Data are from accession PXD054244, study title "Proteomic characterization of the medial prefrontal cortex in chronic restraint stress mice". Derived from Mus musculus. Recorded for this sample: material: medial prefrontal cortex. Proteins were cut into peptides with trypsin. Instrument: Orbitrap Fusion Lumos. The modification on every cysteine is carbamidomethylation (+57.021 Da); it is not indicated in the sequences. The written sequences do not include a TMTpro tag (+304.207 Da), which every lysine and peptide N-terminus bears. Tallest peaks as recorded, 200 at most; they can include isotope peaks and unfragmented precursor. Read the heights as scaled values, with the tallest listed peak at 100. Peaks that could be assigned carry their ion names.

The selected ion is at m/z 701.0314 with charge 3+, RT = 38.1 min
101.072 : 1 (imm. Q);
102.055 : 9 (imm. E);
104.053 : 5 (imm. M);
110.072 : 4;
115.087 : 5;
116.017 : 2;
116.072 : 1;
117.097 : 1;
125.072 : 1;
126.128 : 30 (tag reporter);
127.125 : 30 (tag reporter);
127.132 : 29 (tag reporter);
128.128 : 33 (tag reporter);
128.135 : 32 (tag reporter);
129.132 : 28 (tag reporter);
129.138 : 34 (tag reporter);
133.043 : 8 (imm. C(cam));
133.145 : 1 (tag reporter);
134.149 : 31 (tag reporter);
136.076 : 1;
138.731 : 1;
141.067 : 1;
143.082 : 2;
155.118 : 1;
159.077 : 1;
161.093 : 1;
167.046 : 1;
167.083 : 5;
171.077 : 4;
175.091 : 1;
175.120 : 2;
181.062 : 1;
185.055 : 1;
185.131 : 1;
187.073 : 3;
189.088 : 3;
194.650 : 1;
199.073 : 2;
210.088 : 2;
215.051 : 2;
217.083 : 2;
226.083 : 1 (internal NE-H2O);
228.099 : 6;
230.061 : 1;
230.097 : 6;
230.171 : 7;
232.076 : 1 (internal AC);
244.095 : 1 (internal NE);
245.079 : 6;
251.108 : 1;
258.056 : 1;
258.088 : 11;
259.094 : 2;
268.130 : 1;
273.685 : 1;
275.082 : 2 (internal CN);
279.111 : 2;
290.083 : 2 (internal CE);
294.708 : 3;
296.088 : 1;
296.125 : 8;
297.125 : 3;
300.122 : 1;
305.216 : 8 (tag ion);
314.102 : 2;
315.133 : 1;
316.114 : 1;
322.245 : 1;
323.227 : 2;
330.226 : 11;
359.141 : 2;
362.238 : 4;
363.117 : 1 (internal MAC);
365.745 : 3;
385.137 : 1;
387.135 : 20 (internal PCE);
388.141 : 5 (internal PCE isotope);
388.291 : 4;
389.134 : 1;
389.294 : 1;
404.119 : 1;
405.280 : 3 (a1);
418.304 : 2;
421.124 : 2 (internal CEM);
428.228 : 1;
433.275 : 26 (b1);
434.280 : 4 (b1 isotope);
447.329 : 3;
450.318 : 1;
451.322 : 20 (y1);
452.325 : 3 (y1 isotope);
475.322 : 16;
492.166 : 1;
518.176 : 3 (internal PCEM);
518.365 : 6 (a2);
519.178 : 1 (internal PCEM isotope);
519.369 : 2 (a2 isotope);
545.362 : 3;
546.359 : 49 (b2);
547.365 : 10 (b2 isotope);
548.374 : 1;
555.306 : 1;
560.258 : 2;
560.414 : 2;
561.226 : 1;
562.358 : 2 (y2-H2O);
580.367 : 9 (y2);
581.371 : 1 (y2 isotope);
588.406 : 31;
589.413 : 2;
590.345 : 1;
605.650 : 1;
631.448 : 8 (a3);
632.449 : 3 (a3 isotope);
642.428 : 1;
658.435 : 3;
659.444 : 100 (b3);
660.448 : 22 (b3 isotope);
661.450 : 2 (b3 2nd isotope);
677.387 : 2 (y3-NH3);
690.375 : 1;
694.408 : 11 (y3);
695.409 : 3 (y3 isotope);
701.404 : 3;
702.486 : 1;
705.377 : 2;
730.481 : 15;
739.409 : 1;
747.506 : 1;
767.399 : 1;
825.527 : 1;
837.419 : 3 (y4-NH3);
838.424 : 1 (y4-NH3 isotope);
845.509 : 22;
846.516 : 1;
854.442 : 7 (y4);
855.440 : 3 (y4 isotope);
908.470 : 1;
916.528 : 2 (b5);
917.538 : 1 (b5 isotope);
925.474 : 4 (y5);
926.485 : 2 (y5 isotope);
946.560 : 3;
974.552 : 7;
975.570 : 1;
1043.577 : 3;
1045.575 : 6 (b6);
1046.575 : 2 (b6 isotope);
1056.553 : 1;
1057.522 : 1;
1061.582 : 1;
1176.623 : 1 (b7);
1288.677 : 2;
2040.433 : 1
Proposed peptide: QLLPCEMACNEK 99%
Modifications: only the fixed ones
Molecular formula: C76[13C]14H151N19[15N]4O27S3
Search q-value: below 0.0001
Source protein: N-acetylneuraminate-9-phosphate synthase (Nans, Q99J77)
Residues: 279-290
Taxon: Mus musculus
Order not fixed by the main ion series: P4-C5